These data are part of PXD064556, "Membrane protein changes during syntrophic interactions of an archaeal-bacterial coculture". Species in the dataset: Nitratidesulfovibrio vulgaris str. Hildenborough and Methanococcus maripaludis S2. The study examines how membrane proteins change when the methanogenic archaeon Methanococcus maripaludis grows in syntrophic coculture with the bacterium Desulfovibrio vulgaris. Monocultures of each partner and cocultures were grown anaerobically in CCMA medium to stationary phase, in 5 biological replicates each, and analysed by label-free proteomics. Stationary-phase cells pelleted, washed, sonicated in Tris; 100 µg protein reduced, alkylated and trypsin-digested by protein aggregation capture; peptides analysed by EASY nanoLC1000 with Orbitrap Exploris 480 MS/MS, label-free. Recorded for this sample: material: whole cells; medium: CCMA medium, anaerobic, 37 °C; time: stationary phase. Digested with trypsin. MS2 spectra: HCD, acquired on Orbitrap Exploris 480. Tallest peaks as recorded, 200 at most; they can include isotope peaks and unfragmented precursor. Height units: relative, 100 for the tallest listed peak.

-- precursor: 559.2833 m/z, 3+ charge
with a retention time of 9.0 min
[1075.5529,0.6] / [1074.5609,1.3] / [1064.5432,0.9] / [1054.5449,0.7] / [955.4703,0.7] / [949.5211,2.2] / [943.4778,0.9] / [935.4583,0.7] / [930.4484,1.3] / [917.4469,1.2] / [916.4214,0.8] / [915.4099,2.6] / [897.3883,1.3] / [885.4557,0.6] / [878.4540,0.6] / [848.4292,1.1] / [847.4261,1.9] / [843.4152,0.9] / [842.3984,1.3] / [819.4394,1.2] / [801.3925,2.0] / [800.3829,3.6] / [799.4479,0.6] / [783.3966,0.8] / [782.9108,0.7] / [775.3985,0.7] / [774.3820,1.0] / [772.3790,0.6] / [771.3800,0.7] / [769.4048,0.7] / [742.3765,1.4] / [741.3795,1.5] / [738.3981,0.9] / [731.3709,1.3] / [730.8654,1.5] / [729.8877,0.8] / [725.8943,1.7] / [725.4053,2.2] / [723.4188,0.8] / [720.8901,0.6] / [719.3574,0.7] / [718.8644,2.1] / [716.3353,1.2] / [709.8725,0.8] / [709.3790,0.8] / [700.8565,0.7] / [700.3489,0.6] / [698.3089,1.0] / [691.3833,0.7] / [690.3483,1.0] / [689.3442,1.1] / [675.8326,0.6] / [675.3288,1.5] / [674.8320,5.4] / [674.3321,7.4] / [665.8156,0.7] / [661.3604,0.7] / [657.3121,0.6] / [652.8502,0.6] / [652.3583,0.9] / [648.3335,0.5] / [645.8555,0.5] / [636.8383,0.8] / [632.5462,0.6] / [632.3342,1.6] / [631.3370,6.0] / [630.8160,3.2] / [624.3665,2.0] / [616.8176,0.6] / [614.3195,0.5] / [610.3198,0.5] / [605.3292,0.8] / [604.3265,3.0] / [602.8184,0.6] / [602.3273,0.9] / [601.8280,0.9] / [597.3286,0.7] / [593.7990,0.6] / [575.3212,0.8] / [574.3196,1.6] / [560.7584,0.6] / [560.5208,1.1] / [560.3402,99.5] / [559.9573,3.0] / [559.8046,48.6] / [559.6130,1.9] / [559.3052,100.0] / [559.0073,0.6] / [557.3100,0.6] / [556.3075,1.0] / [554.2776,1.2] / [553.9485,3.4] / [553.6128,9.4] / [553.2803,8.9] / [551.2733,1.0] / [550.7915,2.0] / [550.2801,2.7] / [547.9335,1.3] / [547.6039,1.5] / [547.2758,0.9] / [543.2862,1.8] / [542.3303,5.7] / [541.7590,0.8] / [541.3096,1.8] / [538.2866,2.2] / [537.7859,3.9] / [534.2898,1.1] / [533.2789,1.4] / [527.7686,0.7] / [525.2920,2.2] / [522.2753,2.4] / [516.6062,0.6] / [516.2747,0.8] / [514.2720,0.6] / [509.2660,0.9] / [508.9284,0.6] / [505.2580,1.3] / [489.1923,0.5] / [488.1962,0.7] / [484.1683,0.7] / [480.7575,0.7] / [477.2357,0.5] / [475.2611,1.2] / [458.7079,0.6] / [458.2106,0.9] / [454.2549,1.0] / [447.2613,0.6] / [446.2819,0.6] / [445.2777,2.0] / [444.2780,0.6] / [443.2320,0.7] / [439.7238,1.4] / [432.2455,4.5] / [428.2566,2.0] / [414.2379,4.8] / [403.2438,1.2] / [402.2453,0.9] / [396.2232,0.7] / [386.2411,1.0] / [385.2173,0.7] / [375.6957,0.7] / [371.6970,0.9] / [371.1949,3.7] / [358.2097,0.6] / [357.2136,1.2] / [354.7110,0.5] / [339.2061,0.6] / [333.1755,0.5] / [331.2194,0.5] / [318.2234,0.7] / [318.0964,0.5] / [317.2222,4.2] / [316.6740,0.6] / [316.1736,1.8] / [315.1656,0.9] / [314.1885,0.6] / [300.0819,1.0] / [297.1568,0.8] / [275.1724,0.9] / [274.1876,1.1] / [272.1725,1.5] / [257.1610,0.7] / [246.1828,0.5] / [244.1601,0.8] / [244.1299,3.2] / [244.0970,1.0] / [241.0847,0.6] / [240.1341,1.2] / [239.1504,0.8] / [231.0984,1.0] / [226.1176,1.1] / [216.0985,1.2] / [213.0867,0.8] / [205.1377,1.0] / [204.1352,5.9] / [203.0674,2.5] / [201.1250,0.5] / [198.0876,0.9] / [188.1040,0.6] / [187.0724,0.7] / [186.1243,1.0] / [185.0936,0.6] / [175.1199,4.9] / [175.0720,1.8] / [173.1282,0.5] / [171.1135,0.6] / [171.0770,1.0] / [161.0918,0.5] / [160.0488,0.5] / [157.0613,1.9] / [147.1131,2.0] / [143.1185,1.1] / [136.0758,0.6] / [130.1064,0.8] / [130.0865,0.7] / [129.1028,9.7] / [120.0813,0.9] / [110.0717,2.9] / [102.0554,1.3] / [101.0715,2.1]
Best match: QSISGENIGEKRKDD
Est. probability: 0.99
Mods: none | Formula: C67H114N22O28 | Calculated monoisotopic mass: 1674.8173 Da | Error: +6.4 ppm | Cleavages seen: 9 of 14 | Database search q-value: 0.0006
Marked peaks:
mz,ion
553.6128,precursor-H2O^3+i
553.2803,precursor-H2O^3
674.3321,y12^2
674.8320,y12^2+i
537.7859,y9^2
553.9485,precursor-H2O^3+2i
630.8160,y11^2
538.2866,y9^2+i
101.0715,a1
847.4261,y7
675.3288,y12^2+2i
730.8654,y13^2
533.2789,y4
1074.5609,y9
102.0554,imm E
731.3709,y13^2+i
716.3353,b7
554.2776,precursor-H2O^3+3i
216.0985,b2
848.4292,y7+i
774.3820,y14^2
698.3089,b7-H2O
943.4778,y8-NH3
198.0876,b2-H2O
480.7575,y8^2
665.8156,y12-NH3^2
661.3604,y5
188.1040,a2
593.7990,y10-NH3^2
675.8326,y12^2+3i
Probable second peptide in the scan: IKDEKDPEVVAHAAR (3+, m/z 559.97): y1 175.1199, b3 357.2136, y4 454.2549, y5 525.2920, y9 949.5211, b9 1054.5449